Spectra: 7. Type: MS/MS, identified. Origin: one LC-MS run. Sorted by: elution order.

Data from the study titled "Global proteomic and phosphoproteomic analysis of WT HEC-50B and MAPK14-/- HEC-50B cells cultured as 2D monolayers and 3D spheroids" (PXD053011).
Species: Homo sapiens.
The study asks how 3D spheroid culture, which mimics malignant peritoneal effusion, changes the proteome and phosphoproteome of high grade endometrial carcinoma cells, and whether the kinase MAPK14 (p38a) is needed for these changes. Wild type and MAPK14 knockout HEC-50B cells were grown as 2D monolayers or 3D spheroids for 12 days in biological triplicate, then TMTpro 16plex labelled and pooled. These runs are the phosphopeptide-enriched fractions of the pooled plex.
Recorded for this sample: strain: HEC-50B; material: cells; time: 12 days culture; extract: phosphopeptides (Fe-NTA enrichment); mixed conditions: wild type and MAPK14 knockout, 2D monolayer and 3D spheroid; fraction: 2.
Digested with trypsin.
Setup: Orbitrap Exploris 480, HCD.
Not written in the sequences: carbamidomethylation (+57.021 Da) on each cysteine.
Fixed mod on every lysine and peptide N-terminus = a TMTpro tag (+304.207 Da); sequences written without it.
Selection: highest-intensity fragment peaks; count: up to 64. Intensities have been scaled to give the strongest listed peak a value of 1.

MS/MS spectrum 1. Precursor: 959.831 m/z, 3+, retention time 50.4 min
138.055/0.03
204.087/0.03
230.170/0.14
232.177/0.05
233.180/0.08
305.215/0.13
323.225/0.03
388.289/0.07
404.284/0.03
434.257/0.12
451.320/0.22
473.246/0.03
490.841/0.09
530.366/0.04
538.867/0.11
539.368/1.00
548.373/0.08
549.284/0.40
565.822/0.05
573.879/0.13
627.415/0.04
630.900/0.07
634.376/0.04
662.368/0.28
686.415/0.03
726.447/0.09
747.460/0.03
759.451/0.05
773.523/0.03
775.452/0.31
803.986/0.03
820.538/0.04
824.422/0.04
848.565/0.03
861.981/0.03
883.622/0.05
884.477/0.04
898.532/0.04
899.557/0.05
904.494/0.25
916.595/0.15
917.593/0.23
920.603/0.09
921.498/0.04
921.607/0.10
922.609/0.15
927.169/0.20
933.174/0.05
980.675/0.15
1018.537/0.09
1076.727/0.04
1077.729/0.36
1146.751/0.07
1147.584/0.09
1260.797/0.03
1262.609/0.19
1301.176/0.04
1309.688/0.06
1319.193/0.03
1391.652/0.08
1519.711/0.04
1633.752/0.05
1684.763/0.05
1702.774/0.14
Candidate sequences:
* EDILENEDEQNS[+79.9663]PPKK 99%
Bond coverage: 15 of 15
From protein: Sister chromatid cohesion protein PDS5 homolog B (PDS5B, Q9NTI5)
Order taken from the database: none
Fragment matches:
138.055/0.03 <?>
204.087/0.03 <?>
230.170/0.14 <?>
232.177/0.05 <?>
233.180/0.08 <?>
305.215/0.13 <tag ion>
323.225/0.03 <?>
388.289/0.07 <?>
404.284/0.03 <?>
434.257/0.12 <b(1)+>
451.320/0.22 <y(1)+>
473.246/0.03 <?>
490.841/0.09 <y(3)++>
530.366/0.04 <internal-PK>
538.867/0.11 <?>
539.368/1.00 <y(4)++>
548.373/0.08 <?>
549.284/0.40 <b(2)+>
565.822/0.05 <?>
573.879/0.13 <y(5)-H3PO4++>
627.415/0.04 <internal-PPK>
630.900/0.07 <y(6)-H3PO4++>
634.376/0.04 <a(3)+>
662.368/0.28 <b(3)+>
686.415/0.03 <?>
726.447/0.09 <?>
747.460/0.03 <a(4)+>
759.451/0.05 <y(8)-H3PO4++>
773.523/0.03 <?>
775.452/0.31 <b(4)+>
803.986/0.03 <?>
820.538/0.04 <?>
824.422/0.04 <?>
848.565/0.03 <?>
861.981/0.03 <?>
883.622/0.05 <y(2)+>
884.477/0.04 <?>
898.532/0.04 <?>
899.557/0.05 <?>
904.494/0.25 <b(5)+>
916.595/0.15 <?>
917.593/0.23 <?>
920.603/0.09 <?>
921.498/0.04 <?>
921.607/0.10 <?>
922.609/0.15 <?>
927.169/0.20 <precursor-H3PO4+++>
933.174/0.05 <?>
980.675/0.15 <y(3)+>
1018.537/0.09 <b(6)+>
1076.727/0.04 <?>
1077.729/0.36 <y(4)+>
1146.751/0.07 <y(5)-H3PO4+>
1147.584/0.09 <b(7)+>
1260.797/0.03 <y(6)-H3PO4+>
1262.609/0.19 <b(8)+>
1301.176/0.04 <?>
1309.688/0.06 <?>
1319.193/0.03 <?>
1391.652/0.08 <b(9)+>
1519.711/0.04 <b(10)+>
1633.752/0.05 <b(11)+>
1684.763/0.05 <?>
1702.774/0.14 <b(12)-H3PO4+>

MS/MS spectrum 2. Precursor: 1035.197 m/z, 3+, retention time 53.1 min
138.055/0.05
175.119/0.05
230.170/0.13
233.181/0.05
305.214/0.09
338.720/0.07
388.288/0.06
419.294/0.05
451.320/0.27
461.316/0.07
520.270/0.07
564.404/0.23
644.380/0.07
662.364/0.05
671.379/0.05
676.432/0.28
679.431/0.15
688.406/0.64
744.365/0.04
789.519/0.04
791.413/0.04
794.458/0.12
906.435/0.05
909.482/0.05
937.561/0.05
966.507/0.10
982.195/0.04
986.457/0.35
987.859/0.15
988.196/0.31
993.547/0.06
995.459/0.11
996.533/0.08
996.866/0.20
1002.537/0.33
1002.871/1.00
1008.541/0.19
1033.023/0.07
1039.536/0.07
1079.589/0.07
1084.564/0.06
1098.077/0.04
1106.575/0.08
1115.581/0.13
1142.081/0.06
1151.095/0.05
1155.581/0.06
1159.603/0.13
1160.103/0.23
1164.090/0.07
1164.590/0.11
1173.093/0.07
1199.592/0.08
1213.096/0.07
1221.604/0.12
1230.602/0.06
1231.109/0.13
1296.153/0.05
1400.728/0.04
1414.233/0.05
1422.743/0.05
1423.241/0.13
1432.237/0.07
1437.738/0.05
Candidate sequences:
* RGTS[+79.9663]PRPPEGGLGYSQLGDDDLK 85%
* another sequence or form 15%
Bond coverage: 10 of 22
Order taken from the database: G2-S4, P5-R6, P7-Q16
Fragment matches:
138.055/0.05 <?>
175.119/0.05 <?>
230.170/0.13 <?>
233.181/0.05 <?>
305.214/0.09 <tag ion>
338.720/0.07 <?>
388.288/0.06 <?>
419.294/0.05 <?>
451.320/0.27 <y(1)+>
461.316/0.07 <b(1)+>
520.270/0.07 <b(6)++>
564.404/0.23 <y(2)+>
644.380/0.07 <?>
662.364/0.05 <?>
671.379/0.05 <?>
676.432/0.28 <?>
679.431/0.15 <y(3)+>
688.406/0.64 <b(4)-H3PO4+>
744.365/0.04 <?>
789.519/0.04 <?>
791.413/0.04 <?>
794.458/0.12 <y(4)+>
906.435/0.05 <?>
909.482/0.05 <y(5)+>
937.561/0.05 <?>
966.507/0.10 <y(6)+>
982.195/0.04 <?>
986.457/0.35 <?>
987.859/0.15 <?>
988.196/0.31 <?>
993.547/0.06 <?>
995.459/0.11 <?>
996.533/0.08 <?>
996.866/0.20 <?>
1002.537/0.33 <precursor-H3PO4+++>
1002.871/1.00 <precursor-H3PO4+++ isotope>
1008.541/0.19 <?>
1033.023/0.07 <y(17)++>
1039.536/0.07 <b(6)+>
1079.589/0.07 <y(7)+>
1084.564/0.06 <?>
1098.077/0.04 <?>
1106.575/0.08 <b(19)-H3PO4++>
1115.581/0.13 <?>
1142.081/0.06 <?>
1151.095/0.05 <y(19)-NH3++>
1155.581/0.06 <?>
1159.603/0.13 <y(19)++>
1160.103/0.23 <y(19)++ isotope>
1164.090/0.07 <b(20)-H3PO4++>
1164.590/0.11 <b(20)-H3PO4++ isotope>
1173.093/0.07 <?>
1199.592/0.08 <?>
1213.096/0.07 <?>
1221.604/0.12 <b(21)-H3PO4++>
1230.602/0.06 <?>
1231.109/0.13 <?>
1296.153/0.05 <?>
1400.728/0.04 <?>
1414.233/0.05 <?>
1422.743/0.05 <?>
1423.241/0.13 <?>
1432.237/0.07 <?>
1437.738/0.05 <?>

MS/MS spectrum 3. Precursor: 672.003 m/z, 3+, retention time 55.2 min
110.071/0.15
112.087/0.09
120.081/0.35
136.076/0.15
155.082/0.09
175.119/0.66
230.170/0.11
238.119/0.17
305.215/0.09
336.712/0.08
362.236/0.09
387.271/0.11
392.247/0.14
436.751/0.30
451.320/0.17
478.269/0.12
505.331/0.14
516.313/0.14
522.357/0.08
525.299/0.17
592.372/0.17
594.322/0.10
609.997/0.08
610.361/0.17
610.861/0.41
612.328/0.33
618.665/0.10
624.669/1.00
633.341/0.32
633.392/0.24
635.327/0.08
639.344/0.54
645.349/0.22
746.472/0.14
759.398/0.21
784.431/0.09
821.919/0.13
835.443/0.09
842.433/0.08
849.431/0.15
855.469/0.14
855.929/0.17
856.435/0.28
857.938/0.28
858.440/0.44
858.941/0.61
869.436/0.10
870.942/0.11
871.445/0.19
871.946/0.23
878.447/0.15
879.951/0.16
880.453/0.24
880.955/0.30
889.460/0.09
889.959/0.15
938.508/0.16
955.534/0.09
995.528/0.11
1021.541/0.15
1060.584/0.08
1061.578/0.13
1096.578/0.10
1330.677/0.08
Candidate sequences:
* GYSFTTT[+79.9663]AEREIVR 95%
Bond coverage: 9 of 13
Order taken from the database: T5-T7, A8-E9, I12-V13
Fragment matches:
110.071/0.15 <?>
112.087/0.09 <imm R-NH3>
120.081/0.35 <imm F>
136.076/0.15 <imm Y>
155.082/0.09 <?>
175.119/0.66 <y(1)+>
230.170/0.11 <?>
238.119/0.17 <?>
305.215/0.09 <tag ion>
336.712/0.08 <y(5)++>
362.236/0.09 <b(1)+>
387.271/0.11 <y(3)+>
392.247/0.14 <?>
436.751/0.30 <y(7)++>
451.320/0.17 <?>
478.269/0.12 <y(8)-H3PO4++>
505.331/0.14 <?>
516.313/0.14 <y(4)+>
522.357/0.08 <?>
525.299/0.17 <b(2)+>
592.372/0.17 <?>
594.322/0.10 <b(3)-H2O+>
609.997/0.08 <?>
610.361/0.17 <?>
610.861/0.41 <?>
612.328/0.33 <b(3)+>
618.665/0.10 <?>
624.669/1.00 <?>
633.341/0.32 <?>
633.392/0.24 <?>
635.327/0.08 <?>
639.344/0.54 <precursor-H3PO4+++>
645.349/0.22 <?>
746.472/0.14 <?>
759.398/0.21 <b(4)+>
784.431/0.09 <y(6)-NH3+>
821.919/0.13 <b(12)-H3PO4++>
835.443/0.09 <?>
842.433/0.08 <b(5)-H2O+>
849.431/0.15 <?>
855.469/0.14 <y(7)-NH3+>
855.929/0.17 <?>
856.435/0.28 <?>
857.938/0.28 <?>
858.440/0.44 <?>
858.941/0.61 <?>
869.436/0.10 <?>
870.942/0.11 <?>
871.445/0.19 <?>
871.946/0.23 <?>
878.447/0.15 <?>
879.951/0.16 <?>
880.453/0.24 <?>
880.955/0.30 <?>
889.460/0.09 <?>
889.959/0.15 <?>
938.508/0.16 <?>
955.534/0.09 <y(8)-H3PO4+>
995.528/0.11 <?>
1021.541/0.15 <?>
1060.584/0.08 <?>
1061.578/0.13 <?>
1096.578/0.10 <?>
1330.677/0.08 <?>

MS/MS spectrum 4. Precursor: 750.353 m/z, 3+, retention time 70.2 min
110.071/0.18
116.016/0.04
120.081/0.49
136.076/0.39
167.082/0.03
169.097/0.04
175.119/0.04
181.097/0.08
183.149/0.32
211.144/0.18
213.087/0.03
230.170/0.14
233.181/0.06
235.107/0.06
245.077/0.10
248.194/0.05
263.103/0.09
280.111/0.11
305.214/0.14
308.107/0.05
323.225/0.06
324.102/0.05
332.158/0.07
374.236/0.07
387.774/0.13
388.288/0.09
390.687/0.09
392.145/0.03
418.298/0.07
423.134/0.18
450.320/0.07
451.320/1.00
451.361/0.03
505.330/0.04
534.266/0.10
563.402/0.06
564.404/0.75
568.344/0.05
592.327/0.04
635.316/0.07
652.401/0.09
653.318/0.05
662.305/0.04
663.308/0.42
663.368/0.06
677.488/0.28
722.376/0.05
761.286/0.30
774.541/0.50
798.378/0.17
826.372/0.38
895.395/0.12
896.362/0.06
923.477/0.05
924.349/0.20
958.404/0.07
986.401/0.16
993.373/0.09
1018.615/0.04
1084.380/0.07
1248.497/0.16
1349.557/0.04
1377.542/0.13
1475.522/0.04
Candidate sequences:
* S[+79.9663]CEYCFDEPLLK 99%
Bond coverage: 8 of 11
From protein: Serine/threonine-protein kinase Chk2 (CHEK2, O96017)
Order taken from the database: S1-E3, D7-E8
Fragment matches:
110.071/0.18 <?>
116.016/0.04 <?>
120.081/0.49 <imm F>
136.076/0.39 <imm Y>
167.082/0.03 <?>
169.097/0.04 <?>
175.119/0.04 <?>
181.097/0.08 <?>
183.149/0.32 <internal-PL-CO>
211.144/0.18 <internal-PL>
213.087/0.03 <?>
230.170/0.14 <?>
233.181/0.06 <?>
235.107/0.06 <internal-FD-CO>
245.077/0.10 <internal-DE>
248.194/0.05 <?>
263.103/0.09 <internal-FD>
280.111/0.11 <internal-CF-CO>
305.214/0.14 <tag ion>
308.107/0.05 <internal-CF>
323.225/0.06 <?>
324.102/0.05 <internal-YC>
332.158/0.07 <?>
374.236/0.07 <?>
387.774/0.13 <y(4)++>
388.288/0.09 <?>
390.687/0.09 <?>
392.145/0.03 <internal-FDE>
418.298/0.07 <?>
423.134/0.18 <internal-CFD>
450.320/0.07 <?>
451.320/1.00 <y(1)+>
451.361/0.03 <?>
505.330/0.04 <?>
534.266/0.10 <b(2)-H3PO4+>
563.402/0.06 <?>
564.404/0.75 <y(2)+>
568.344/0.05 <?>
592.327/0.04 <?>
635.316/0.07 <?>
652.401/0.09 <?>
653.318/0.05 <?>
662.305/0.04 <?>
663.308/0.42 <b(3)-H3PO4+>
663.368/0.06 <?>
677.488/0.28 <y(3)+>
722.376/0.05 <?>
761.286/0.30 <b(3)+>
774.541/0.50 <y(4)+>
798.378/0.17 <?>
826.372/0.38 <b(4)-H3PO4+>
895.395/0.12 <?>
896.362/0.06 <?>
923.477/0.05 <?>
924.349/0.20 <b(4)+>
958.404/0.07 <?>
986.401/0.16 <b(5)-H3PO4+>
993.373/0.09 <?>
1018.615/0.04 <y(6)+>
1084.380/0.07 <b(5)+>
1248.497/0.16 <b(7)-H3PO4+>
1349.557/0.04 <?>
1377.542/0.13 <b(8)-H3PO4+>
1475.522/0.04 <b(8)+>

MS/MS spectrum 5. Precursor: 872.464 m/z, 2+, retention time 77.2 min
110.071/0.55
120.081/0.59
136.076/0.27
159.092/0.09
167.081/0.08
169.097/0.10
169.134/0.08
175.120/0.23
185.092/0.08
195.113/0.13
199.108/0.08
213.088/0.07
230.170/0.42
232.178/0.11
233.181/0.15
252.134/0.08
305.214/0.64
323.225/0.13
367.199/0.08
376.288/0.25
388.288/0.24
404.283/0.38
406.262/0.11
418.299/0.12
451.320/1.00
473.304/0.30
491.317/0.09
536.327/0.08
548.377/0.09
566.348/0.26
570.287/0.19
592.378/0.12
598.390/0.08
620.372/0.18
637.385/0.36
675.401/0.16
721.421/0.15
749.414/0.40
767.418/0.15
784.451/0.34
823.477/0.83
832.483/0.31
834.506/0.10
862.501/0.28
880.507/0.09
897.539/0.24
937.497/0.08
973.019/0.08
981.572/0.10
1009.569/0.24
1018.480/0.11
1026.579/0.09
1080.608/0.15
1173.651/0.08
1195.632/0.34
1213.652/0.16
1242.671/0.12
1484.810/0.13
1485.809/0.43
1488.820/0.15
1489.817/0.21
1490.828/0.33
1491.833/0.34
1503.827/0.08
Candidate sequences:
* VS[+79.9663]FELFADK 99%
Bond coverage: 8 of 8
From protein: Peptidyl-prolyl cis-trans isomerase A (PPIA, P62937)
Order taken from the database: none
Fragment matches:
110.071/0.55 <?>
120.081/0.59 <imm F>
136.076/0.27 <?>
159.092/0.09 <?>
167.081/0.08 <?>
169.097/0.10 <?>
169.134/0.08 <?>
175.120/0.23 <?>
185.092/0.08 <?>
195.113/0.13 <?>
199.108/0.08 <?>
213.088/0.07 <?>
230.170/0.42 <?>
232.178/0.11 <?>
233.181/0.15 <?>
252.134/0.08 <?>
305.214/0.64 <tag ion>
323.225/0.13 <?>
367.199/0.08 <?>
376.288/0.25 <a(1)+>
388.288/0.24 <?>
404.283/0.38 <b(1)+>
406.262/0.11 <?>
418.299/0.12 <?>
451.320/1.00 <y(1)+>
473.304/0.30 <b(2)-H3PO4+>
491.317/0.09 <?>
536.327/0.08 <?>
548.377/0.09 <?>
566.348/0.26 <y(2)+>
570.287/0.19 <?>
592.378/0.12 <?>
598.390/0.08 <?>
620.372/0.18 <b(3)-H3PO4+>
637.385/0.36 <y(3)+>
675.401/0.16 <?>
721.421/0.15 <?>
749.414/0.40 <b(4)-H3PO4+>
767.418/0.15 <?>
784.451/0.34 <y(4)+>
823.477/0.83 <precursor-H3PO4++>
832.483/0.31 <?>
834.506/0.10 <?>
862.501/0.28 <b(5)-H3PO4+>
880.507/0.09 <y(5)-NH3+>
897.539/0.24 <y(5)+>
937.497/0.08 <?>
973.019/0.08 <?>
981.572/0.10 <?>
1009.569/0.24 <b(6)-H3PO4+>
1018.480/0.11 <?>
1026.579/0.09 <y(6)+>
1080.608/0.15 <b(7)-H3PO4+>
1173.651/0.08 <y(7)+>
1195.632/0.34 <b(8)-H3PO4+>
1213.652/0.16 <?>
1242.671/0.12 <y(8)-H3PO4+>
1484.810/0.13 <?>
1485.809/0.43 <?>
1488.820/0.15 <?>
1489.817/0.21 <?>
1490.828/0.33 <?>
1491.833/0.34 <?>
1503.827/0.08 <?>

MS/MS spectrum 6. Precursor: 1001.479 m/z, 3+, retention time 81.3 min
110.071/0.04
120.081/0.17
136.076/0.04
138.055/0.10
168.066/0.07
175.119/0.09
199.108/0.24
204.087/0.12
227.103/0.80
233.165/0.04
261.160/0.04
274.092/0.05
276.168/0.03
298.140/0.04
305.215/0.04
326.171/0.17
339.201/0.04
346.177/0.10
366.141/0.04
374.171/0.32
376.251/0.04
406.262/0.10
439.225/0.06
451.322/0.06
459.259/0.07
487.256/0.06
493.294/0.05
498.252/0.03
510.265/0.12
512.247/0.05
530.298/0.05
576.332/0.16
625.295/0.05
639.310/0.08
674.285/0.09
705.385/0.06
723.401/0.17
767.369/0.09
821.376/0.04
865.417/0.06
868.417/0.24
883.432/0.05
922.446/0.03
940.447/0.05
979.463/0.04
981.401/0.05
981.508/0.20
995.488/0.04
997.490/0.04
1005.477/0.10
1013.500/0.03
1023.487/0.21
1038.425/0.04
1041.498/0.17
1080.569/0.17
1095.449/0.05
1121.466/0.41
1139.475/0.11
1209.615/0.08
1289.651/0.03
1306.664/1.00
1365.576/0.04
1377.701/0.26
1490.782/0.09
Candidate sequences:
* TST[+79.9663]FCGTPEFLAPEVLTQEAYTR 90%
* TS[+79.9663]TFCGTPEFLAPEVLTQEAYTR 5%
Bond coverage: 20 of 22
From protein: Serine/threonine-protein kinase N3 (PKN3, Q6P5Z2)
Order taken from the database: T3-F4, P8-E9
Fragment matches, taking the likeliest candidate:
110.071/0.04 <?>
120.081/0.17 <imm F>
136.076/0.04 <imm Y>
138.055/0.10 <?>
168.066/0.07 <?>
175.119/0.09 <y(1)+>
199.108/0.24 <internal-TP>
204.087/0.12 <?>
227.103/0.80 <internal-PE>
233.165/0.04 <internal-FL-CO>
261.160/0.04 <internal-FL>
274.092/0.05 <?>
276.168/0.03 <y(2)+>
298.140/0.04 <internal-APE>
305.215/0.04 <tag ion>
326.171/0.17 <internal-PEV>
339.201/0.04 <?>
346.177/0.10 <?>
366.141/0.04 <?>
374.171/0.32 <internal-PEF>
376.251/0.04 <?>
406.262/0.10 <b(1)+>
439.225/0.06 <y(3)+>
451.322/0.06 <?>
459.259/0.07 <?>
487.256/0.06 <internal-PEFL>
493.294/0.05 <b(2)+>
498.252/0.03 <?>
510.265/0.12 <y(4)+>
512.247/0.05 <?>
530.298/0.05 <?>
576.332/0.16 <b(3)-H3PO4+>
625.295/0.05 <?>
639.310/0.08 <y(5)+>
674.285/0.09 <?>
705.385/0.06 <?>
723.401/0.17 <b(4)-H3PO4+>
767.369/0.09 <y(6)+>
821.376/0.04 <b(4)+>
865.417/0.06 <?>
868.417/0.24 <y(7)+>
883.432/0.05 <b(5)-H3PO4+>
922.446/0.03 <?>
940.447/0.05 <b(6)-H3PO4+>
979.463/0.04 <?>
981.401/0.05 <b(5)+>
981.508/0.20 <y(8)+>
995.488/0.04 <?>
997.490/0.04 <?>
1005.477/0.10 <?>
1013.500/0.03 <?>
1023.487/0.21 <?>
1038.425/0.04 <b(6)+>
1041.498/0.17 <b(7)-H3PO4+>
1080.569/0.17 <y(9)+>
1095.449/0.05 <?>
1121.466/0.41 <b(7)-H2O+>
1139.475/0.11 <b(7)+>
1209.615/0.08 <y(10)+>
1289.651/0.03 <?>
1306.664/1.00 <y(11)+>
1365.576/0.04 <b(9)+>
1377.701/0.26 <y(12)+>
1490.782/0.09 <y(13)+>

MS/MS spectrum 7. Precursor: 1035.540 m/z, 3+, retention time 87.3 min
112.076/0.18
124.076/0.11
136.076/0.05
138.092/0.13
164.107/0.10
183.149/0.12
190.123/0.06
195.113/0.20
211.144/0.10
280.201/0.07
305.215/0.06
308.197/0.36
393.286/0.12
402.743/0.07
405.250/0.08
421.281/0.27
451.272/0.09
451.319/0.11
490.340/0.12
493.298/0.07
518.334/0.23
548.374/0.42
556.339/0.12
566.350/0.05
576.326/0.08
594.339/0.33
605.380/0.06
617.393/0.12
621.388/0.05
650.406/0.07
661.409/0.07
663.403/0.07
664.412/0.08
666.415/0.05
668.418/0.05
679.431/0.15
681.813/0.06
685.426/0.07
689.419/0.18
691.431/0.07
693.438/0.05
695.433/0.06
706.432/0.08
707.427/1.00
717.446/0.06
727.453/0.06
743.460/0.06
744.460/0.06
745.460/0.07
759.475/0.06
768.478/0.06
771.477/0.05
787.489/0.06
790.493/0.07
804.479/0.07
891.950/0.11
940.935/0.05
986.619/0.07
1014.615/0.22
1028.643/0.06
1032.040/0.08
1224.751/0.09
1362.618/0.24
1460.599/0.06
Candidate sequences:
* TSTLPPLPLPPLLPGDDDMDS[+79.9663]PK 90%
Bond coverage: 9 of 22
From protein: Cyclin-dependent kinase 12 (CDK12, Q9NYV4)
Order taken from the database: T1-S2, P6-L7, P8-L9, P10-L13, P14-S21
Fragment matches:
112.076/0.18 <?>
124.076/0.11 <?>
136.076/0.05 <?>
138.092/0.13 <?>
164.107/0.10 <?>
183.149/0.12 <internal-LP-CO>
190.123/0.06 <?>
195.113/0.20 <internal-PP>
211.144/0.10 <internal-LP>
280.201/0.07 <?>
305.215/0.06 <tag ion>
308.197/0.36 <internal-LPP>
393.286/0.12 <?>
402.743/0.07 <?>
405.250/0.08 <internal-PPLP>
421.281/0.27 <internal-LPPL>
451.272/0.09 <?>
451.319/0.11 <y(1)+>
490.340/0.12 <?>
493.298/0.07 <b(2)+>
518.334/0.23 <internal-PPLPL>
548.374/0.42 <y(2)+>
556.339/0.12 <?>
566.350/0.05 <a(3)+>
576.326/0.08 <b(3)-H2O+>
594.339/0.33 <b(3)+>
605.380/0.06 <?>
617.393/0.12 <y(3)-H3PO4+>
621.388/0.05 <?>
650.406/0.07 <?>
661.409/0.07 <?>
663.403/0.07 <?>
664.412/0.08 <?>
666.415/0.05 <?>
668.418/0.05 <?>
679.431/0.15 <a(4)+>
681.813/0.06 <y(10)-H3PO4++>
685.426/0.07 <?>
689.419/0.18 <b(4)-H2O+>
691.431/0.07 <?>
693.438/0.05 <?>
695.433/0.06 <?>
706.432/0.08 <?>
707.427/1.00 <b(4)+>
717.446/0.06 <?>
727.453/0.06 <?>
743.460/0.06 <?>
744.460/0.06 <?>
745.460/0.07 <?>
759.475/0.06 <?>
768.478/0.06 <?>
771.477/0.05 <?>
787.489/0.06 <?>
790.493/0.07 <?>
804.479/0.07 <b(5)+>
891.950/0.11 <y(14)-H3PO4++>
940.935/0.05 <y(14)++>
986.619/0.07 <a(7)+>
1014.615/0.22 <b(7)+>
1028.643/0.06 <?>
1032.040/0.08 <?>
1224.751/0.09 <b(9)+>
1362.618/0.24 <y(10)-H3PO4+>
1460.599/0.06 <y(10)+>